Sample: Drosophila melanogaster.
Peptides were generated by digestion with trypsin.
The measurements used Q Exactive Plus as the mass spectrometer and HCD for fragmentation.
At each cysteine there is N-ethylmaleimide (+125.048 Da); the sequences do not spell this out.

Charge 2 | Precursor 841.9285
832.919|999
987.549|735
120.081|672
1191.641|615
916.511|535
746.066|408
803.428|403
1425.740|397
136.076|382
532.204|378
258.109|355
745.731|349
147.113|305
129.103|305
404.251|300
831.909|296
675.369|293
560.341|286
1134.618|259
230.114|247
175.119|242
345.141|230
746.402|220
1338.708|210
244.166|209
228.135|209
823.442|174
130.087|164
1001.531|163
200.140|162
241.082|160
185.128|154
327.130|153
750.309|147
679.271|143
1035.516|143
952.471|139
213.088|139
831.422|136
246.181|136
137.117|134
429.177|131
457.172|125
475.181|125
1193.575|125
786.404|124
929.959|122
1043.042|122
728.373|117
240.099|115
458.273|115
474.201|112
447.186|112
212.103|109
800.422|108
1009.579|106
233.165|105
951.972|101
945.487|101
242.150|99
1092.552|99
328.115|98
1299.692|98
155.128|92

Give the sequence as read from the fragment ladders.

The neutral mass of the precursor (m/z 841.9285, 2+) is 1681.842 Da.

Here is the y series, read from the C-terminus and starting from water plus a proton (19.018):
y1 147.113: +128.095 = K
y2 246.181: +99.068 = V
y4 404.251: +158.070 = possibly A + S, or G + T (order not shown)
y ion 560.341: +156.090 = possibly R, or G + V (order not shown)
y ion 675.369: +115.028 = D
y ion 803.428: +128.059 = Q
y ion 916.511: +113.083 = L/I
y ion 987.549: +71.038 = A
y ion 1134.618: +147.069 = F
y ion 1191.641: +57.023 = G
y ion 1338.708: +147.067 = F
y ion 1425.740: +87.032 = S
Final y -> MH+: 257.11 = possibly A + W, or E + Q (order not shown)

b ladder from the N-terminus, baseline proton = 1.007:
b2 258.109: +257.102 = possibly A + W, or E + Q (order not shown)
b3 345.141: +87.032 = S

So far the sequence reads [gap 257.102]SFGFALQD[gap 156.090][gap 158.070]VK, with masses in place of the unread parts. Each L may be isoleucine.

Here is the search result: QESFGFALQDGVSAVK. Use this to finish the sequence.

Gap 257.102 -> QE (257.101)
Gap 156.090 -> GV (156.090)
Gap 158.070 -> SA (158.069)
The peptide's calculated mass is 1681.831 Da.

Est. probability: 0.99
Peak identities:
120.08	imm F
129.10	y1-H2O+
130.09	y1-NH3+
147.11	y1+
185.13	AL internal
230.11	a2+
240.10	b2-H2O+
241.08	b2-NH3+
242.15	LQ internal
246.18	y2+
258.11	b2+
327.13	b3-H2O+
328.12	b3-NH3+
345.14	b3+
404.25	y4+
474.20	b4-H2O+
475.18	b4-NH3+
532.20	b5-NH3+
560.34	y6+
675.37	y7+
679.27	b6-NH3+
750.31	b7-NH3+
786.40	y8-NH3+
803.43	y8+
832.92	parent-H2O++
916.51	y9+
987.55	y10+
1134.62	y11+
1191.64	y12+
1338.71	y13+
1425.74	y14+